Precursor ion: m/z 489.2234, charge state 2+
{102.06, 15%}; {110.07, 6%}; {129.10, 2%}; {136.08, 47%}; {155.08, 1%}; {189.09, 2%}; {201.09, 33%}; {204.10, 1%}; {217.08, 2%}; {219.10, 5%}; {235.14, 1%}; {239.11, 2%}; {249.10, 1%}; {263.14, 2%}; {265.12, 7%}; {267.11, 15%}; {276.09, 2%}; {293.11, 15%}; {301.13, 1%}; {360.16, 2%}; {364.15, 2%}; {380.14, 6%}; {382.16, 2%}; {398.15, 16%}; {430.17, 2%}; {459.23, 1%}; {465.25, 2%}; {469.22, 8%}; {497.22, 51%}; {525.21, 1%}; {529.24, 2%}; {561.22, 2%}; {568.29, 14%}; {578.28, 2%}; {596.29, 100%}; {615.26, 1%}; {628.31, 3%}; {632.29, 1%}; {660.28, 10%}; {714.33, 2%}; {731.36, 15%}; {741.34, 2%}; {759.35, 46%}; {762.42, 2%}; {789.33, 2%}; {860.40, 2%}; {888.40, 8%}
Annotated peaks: b5 596.29, b4 497.22, immonium Y 136.08, b6 759.35, y2-H2O 201.09, b3 398.15, b2 267.11, YE internal 293.11, a6 731.36, immonium E 102.06, a5 568.29, a4 469.22, b7 888.40, YE-CO internal 265.12, immonium H 110.07, b3-H2O 380.14, y2 219.10, y3 382.16, b5-H2O 578.28, EMV internal 360.16, a7 860.40, y3-H2O 364.15, b6-H2O 741.34, a2 239.11, VY internal 263.14, VY-CO internal 235.14, EMVV internal 459.23, b2-H2O 249.10
Possible peptides:
- HEMVVYEA (99%)
Modified residues: none
Theoretical neutral mass: 976.4324 Da
Intensity explained: 91%
From protein: Coatomer subunit gamma-1 (COPG1, Q9Y678)
Taxon: Homo sapiens
Order not fixed by the main ion series: H1-E2

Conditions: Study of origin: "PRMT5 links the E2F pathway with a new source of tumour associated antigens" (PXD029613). The sample derives from Homo sapiens. Sample details: strain: HCT116; material: colon cancer cells. Measurement was carried out with no protease digestion. Run on Orbitrap Fusion Lumos.